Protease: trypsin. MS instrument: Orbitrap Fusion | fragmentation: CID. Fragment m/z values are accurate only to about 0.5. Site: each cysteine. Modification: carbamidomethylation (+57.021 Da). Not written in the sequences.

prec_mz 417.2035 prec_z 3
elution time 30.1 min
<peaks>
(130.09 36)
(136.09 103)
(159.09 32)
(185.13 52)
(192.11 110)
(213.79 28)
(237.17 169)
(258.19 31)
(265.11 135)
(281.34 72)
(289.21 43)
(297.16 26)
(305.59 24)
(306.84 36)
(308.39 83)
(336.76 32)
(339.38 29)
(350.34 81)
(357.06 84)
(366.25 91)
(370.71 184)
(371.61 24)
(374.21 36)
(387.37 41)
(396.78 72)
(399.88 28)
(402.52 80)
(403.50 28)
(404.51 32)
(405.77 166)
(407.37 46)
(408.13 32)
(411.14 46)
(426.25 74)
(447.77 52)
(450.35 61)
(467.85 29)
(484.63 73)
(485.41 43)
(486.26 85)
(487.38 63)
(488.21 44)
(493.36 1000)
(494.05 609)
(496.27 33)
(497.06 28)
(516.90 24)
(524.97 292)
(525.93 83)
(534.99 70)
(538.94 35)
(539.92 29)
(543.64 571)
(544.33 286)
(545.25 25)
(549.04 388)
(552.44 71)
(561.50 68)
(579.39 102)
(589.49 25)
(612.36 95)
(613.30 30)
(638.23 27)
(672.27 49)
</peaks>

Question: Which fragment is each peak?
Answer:
* 136.09 = Imm-Y
* 159.09 = Imm-W
* 237.17 = a2
* 265.11 = b2
* 289.21 = y3
* 426.25 = y4
* 493.36 = y8^2+
* 543.64 = y9^2+
* 612.36 = y5
* 613.30 = y5 M+1
* 638.23 = b5

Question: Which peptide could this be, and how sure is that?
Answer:
1. YTCNVWHAAK: almost certain

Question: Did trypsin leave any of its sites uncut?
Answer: No, none.

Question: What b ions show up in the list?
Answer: b2 and b5.

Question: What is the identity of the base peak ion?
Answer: What appears at m/z 493.36 is y8^2+, namely the last 8 residues (CNVWHAAK), charge 2+.